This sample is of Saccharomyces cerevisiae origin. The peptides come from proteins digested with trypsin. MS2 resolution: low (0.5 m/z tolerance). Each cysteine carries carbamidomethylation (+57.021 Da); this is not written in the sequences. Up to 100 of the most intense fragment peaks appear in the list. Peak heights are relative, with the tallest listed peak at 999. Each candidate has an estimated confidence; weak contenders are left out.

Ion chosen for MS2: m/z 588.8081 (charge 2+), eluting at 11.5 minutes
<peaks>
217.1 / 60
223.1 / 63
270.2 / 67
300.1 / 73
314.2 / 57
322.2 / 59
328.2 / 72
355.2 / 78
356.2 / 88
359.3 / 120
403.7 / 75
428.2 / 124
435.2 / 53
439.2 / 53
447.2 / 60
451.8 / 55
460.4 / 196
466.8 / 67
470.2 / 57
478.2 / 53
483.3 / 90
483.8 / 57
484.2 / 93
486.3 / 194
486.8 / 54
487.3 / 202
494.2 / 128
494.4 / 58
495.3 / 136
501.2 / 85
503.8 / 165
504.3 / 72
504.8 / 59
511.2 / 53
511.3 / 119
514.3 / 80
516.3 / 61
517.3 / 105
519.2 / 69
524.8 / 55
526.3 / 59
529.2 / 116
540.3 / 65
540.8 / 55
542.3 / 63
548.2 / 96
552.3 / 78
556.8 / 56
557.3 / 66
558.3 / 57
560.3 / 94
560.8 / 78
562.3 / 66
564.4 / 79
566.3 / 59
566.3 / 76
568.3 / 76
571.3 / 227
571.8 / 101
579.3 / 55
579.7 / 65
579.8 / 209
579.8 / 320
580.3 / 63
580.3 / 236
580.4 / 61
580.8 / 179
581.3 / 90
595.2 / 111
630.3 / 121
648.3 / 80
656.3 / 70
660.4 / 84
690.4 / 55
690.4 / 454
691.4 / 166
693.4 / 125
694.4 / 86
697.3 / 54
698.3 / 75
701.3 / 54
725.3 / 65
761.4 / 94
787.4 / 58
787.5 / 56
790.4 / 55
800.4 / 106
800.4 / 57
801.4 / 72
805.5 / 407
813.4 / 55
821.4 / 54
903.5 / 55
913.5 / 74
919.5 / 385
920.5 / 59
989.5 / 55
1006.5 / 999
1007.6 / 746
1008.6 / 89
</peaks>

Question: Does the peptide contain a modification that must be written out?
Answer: No modifications to list.

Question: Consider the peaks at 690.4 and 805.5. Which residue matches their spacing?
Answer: The residue matching the gap of 115.1 is aspartate (D), residue mass 115.0.

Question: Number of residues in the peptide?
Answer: 11 residues.

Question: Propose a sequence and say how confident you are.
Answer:
1. GISNDTETIVK (99%)

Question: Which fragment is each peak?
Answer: y3 at 359.3; y4 at 460.4; y6 at 690.4; y7 at 805.5; y8 at 919.5; y9 at 1006.5; y9^2 at 503.8; b5 at 487.3; y7-H2O at 787.5; y9-NH3 at 989.5; b4-NH3 at 355.2; b5-NH3 at 470.2; b8-H2O at 800.4; b9-H2O at 913.5; a8 at 790.4; a9 at 903.5; y10^2 or a6 at 560.3; b6-NH3 or y5-H2O at 571.3; precursor-H2O^2 at 579.8; y6+i at 691.4; y8+i at 920.5; y9+i at 1007.6